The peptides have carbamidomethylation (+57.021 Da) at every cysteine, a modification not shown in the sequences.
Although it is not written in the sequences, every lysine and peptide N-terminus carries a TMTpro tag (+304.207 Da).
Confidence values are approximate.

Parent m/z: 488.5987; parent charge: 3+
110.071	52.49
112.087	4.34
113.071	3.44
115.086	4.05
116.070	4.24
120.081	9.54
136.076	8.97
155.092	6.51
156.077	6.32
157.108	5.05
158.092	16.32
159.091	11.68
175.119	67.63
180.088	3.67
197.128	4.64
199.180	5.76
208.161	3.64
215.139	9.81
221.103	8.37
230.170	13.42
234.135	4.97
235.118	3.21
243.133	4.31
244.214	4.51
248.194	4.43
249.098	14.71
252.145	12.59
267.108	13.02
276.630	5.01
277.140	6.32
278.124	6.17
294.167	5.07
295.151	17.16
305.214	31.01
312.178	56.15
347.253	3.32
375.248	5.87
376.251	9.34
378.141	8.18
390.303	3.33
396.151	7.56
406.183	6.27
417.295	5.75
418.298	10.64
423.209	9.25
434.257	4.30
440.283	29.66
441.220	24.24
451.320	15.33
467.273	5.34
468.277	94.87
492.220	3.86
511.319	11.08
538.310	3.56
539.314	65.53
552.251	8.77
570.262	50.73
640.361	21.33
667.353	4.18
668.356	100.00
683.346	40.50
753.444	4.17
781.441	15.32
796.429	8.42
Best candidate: YAELLEEHR [0.99]
PTMs: only the fixed ones
Elemental formula: C59[13C]7H103N15[15N]2O20
Theoretical neutral mass: 1462.7741 Da
Precursor mass error: +0.1 ppm
Explained intensity: 80%
From protein: Alpha-taxilin (Txlna, Q6PAM1)
Position in protein: 196-204
Order not shown by the fragments: none
Marked peaks: y1 = 175.119, y2 = 312.178, y3 = 441.220, y4 = 570.262, y5 = 683.346, y6 = 796.429, b1 = 468.277, b2 = 539.314, b3 = 668.356, b4 = 781.441, y1-18 = 157.108, y1-17 = 158.092, y2-18 = 294.167, y2-17 = 295.151, y3-18 = 423.209, y4-18 = 552.251, y4-18^2 = 276.630, a1 = 440.283, a2 = 511.319, a3 = 640.361, a4 = 753.444, int EL-28 = 215.139, int EL = 243.133, int EH-18 = 249.098, int EH = 267.108, int EEH-18 = 378.141, int EEH = 396.151, Imm-H = 110.071, Imm-R-17 = 112.087, Imm-Y = 136.076, intact tag = 305.214

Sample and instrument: Material from Mus musculus was analysed. Protein cleavage by trypsin. Acquisition was done on Orbitrap Fusion Lumos.